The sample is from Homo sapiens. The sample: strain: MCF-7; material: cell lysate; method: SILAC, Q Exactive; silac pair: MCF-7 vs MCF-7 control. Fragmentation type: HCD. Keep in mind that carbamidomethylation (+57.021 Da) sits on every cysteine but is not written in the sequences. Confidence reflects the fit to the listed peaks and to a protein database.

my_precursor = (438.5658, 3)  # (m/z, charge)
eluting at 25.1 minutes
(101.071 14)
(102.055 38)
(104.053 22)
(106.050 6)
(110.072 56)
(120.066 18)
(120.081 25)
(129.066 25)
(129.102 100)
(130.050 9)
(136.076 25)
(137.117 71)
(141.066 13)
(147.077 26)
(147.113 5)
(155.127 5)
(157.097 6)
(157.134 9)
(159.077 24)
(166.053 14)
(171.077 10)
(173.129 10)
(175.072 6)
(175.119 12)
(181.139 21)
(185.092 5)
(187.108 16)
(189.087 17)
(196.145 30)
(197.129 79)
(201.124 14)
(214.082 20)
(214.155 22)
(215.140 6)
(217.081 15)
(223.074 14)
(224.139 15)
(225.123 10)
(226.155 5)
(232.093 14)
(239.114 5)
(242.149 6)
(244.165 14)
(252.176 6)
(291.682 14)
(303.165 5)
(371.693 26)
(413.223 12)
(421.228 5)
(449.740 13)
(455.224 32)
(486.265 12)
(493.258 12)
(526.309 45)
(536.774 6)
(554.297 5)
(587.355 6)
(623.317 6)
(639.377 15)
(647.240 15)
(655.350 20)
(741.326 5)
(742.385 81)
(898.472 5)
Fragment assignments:
101.07  a1
102.06  y1-H2O
110.07  immonium H
120.07  y1
129.07  y2^2+
214.08  int SSG-H2O
214.16  a2
224.14  b2-H2O
225.12  b2-NH3
232.09  int SSG
239.11  y2-H2O
242.15  b2
371.69  y6^2+
413.22  y3
421.23  y7^2+
449.74  y8^2+
455.22  b5-H2O
486.27  int SEIR
493.26  y9^2+
526.31  y4
536.77  y10^2+
554.30  b6-H2O
655.35  y5
742.39  y6
898.47  y8
Possible identities:
#1 QLSSGVSEIRHT [99%]
Calculated monoisotopic mass: 1312.6735 Da
Matched intensity: 42%
Bonds covered: 10 of 11